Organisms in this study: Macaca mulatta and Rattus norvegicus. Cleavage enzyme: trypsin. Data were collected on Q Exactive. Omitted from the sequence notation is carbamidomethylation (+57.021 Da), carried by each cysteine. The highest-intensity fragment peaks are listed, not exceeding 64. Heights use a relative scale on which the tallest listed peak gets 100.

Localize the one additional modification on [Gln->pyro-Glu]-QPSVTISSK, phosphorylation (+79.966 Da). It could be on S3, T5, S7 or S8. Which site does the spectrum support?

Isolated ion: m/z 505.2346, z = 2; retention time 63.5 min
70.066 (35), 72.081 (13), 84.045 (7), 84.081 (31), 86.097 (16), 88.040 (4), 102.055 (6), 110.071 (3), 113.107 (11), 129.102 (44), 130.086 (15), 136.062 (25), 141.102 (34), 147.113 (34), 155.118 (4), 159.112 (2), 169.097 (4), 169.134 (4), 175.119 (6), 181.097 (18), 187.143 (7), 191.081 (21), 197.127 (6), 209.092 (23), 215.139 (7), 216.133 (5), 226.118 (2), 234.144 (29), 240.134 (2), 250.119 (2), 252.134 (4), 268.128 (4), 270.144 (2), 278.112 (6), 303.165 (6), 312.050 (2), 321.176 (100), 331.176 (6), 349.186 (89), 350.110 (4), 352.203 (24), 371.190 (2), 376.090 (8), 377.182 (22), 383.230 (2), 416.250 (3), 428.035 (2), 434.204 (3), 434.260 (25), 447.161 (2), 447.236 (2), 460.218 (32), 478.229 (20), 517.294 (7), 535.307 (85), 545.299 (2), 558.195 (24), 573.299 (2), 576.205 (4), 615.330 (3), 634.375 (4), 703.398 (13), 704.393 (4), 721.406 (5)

The evidence from b3 at 376.090, y5 at 535.307 and y6 at 634.375 fits S3 and not T5. When tested against y3 at 321.176, y4 at 434.260 and y5 at 535.307, the placement at S3 holds and the placement at S7 does not. y2 at 234.144, y3 at 321.176 and y5 at 535.307 can be matched with the modification on S3, but not with it on S8. Answer: S3 ([Gln->pyro-Glu]-QPS[Phospho]VTISSK).

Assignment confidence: very high, 99%
Peak annotations:
321.176: y3
535.307: y5
129.102: y1-H2O
70.066: immonium P
147.113: y1
84.081: immonium K-NH3
234.144: y2
434.260: y4
558.195: b5-H2O
352.203: y7-H3PO4++
209.092: b2
377.182: b4-H3PO4
191.081: b2-H2O
478.229: b5-H3PO4
181.097: a2
86.097: immonium L/I
130.086: y1-NH3
72.081: immonium V
703.398: y7-H3PO4
376.090: b3
215.139: internal TI
187.143: internal TI-CO
84.045: a1
517.294: y5-H2O
197.127: internal TI-H2O
278.112: b3-H3PO4
303.165: y3-H2O
216.133: y2-H2O
576.205: b5
634.375: y6
416.250: y4-H2O